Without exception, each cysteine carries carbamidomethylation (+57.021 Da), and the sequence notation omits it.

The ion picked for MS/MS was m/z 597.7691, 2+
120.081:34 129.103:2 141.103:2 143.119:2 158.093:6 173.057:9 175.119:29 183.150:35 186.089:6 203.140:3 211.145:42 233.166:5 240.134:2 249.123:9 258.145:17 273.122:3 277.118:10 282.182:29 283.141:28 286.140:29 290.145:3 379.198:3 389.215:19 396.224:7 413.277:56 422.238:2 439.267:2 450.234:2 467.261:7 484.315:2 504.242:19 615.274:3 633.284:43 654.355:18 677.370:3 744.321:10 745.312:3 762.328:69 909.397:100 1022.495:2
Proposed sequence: DGLFEEDVDR - 99%
Mods: none
Calculated mass: 1193.5200 Da
Precursor error: +3.0 ppm
Matched intensity: 61%
Bonds covered: 8 of 9
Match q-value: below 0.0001
Protein match: Homospermidine synthase (BruAb2_0078, Q57A05)
Location: 460-469
Protein's organism: Brucella abortus
Observed mass: 1193.524 Da
Peak identities:
* 909.397 = y7
* 762.328 = y6
* 633.284 = y5
* 120.081 = immonium F
* 175.119 = y1
* 286.140 = b3
* 389.215 = y3
* 504.242 = y4
* 258.145 = a3
* 277.118 = internal FE
* 744.321 = y6-H2O
* 249.123 = internal FE-CO
* 173.057 = b2
* 158.093 = y1-NH3
* 615.274 = y5-H2O
* 290.145 = y2
* 273.122 = y2-NH3

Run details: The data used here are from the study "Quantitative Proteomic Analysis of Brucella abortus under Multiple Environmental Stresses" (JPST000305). Sample source (organism): Brucella abortus. Sample conditions: strain: 104-M; material: cells. The protein sample was treated with trypsin for digestion. Recorded on Q Exactive.